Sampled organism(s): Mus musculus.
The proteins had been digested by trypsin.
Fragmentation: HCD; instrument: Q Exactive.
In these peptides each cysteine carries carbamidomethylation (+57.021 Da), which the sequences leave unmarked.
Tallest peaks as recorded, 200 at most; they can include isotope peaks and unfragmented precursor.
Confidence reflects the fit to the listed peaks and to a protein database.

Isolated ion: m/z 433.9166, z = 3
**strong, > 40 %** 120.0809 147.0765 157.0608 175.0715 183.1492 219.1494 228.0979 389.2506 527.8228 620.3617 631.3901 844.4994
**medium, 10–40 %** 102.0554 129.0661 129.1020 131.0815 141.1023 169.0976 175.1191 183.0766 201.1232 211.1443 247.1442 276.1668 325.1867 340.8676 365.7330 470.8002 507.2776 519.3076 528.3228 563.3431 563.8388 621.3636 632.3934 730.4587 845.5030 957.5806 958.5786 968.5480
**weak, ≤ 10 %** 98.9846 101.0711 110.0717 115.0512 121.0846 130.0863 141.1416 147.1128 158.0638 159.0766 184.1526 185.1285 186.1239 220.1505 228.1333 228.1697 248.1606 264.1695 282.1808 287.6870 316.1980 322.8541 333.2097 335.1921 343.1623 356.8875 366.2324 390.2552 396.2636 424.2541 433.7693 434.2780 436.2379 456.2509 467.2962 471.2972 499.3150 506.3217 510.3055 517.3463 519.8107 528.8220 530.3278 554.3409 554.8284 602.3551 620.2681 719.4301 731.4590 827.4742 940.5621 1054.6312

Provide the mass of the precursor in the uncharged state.
1298.728 Da, obtained as 3 × (m/z − 1.00728).

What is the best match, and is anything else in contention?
{"SSAPLNVK(gg)LTR": "high"}

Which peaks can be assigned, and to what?
131.0815 [int. SA-28] | 141.1023 [int. AP-28] | 147.0765 [a2] | 157.0608 [b2-18] | 158.0638 [b2-18 iso1] | 159.0766 [int. SA] | 169.0976 [int. AP] | 175.0715 [b2] | 175.1191 [y1] | 183.1492 [int. PL-28] | 184.1526 [int. PL-28 iso1] | 186.1239 [y3-18^2] | 211.1443 [int. PL] | 228.0979 [b3-18] | 228.1333 [int. LN] | 276.1668 [y2] | 282.1808 [int. APL] | 316.1980 [y4^2] | 325.1867 [int. PLN] | 343.1623 [b4] | 365.7330 [y5^2] | 366.2324 [y5^2 iso1] | 389.2506 [y3] | 390.2552 [y3 iso1] | 424.2541 [int. PLNV] | 456.2509 [b5] | 519.3076 [y8-17^2] | 519.8107 [y8-17^2 iso1] | 527.8228 [y8^2] | 528.3228 [y8^2 iso1] | 528.8220 [y8^2 iso2] | 554.3409 [y9-18^2] | 554.8284 [y9-17^2] | 563.3431 [y9^2] | 631.3901 [y4] | 632.3934 [y4 iso1] | 730.4587 [y5] | 731.4590 [y5 iso1] | 827.4742 [y6-17] | 844.4994 [y6] | 845.5030 [y6 iso1] | 940.5621 [y7-17] | 957.5806 [y7] | 958.5786 [y7 iso1] | 1054.6312 [y8]

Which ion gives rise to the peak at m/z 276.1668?
That's y2 at m/z 276.1668, in other words the last 2 residues (TR), charge 1+.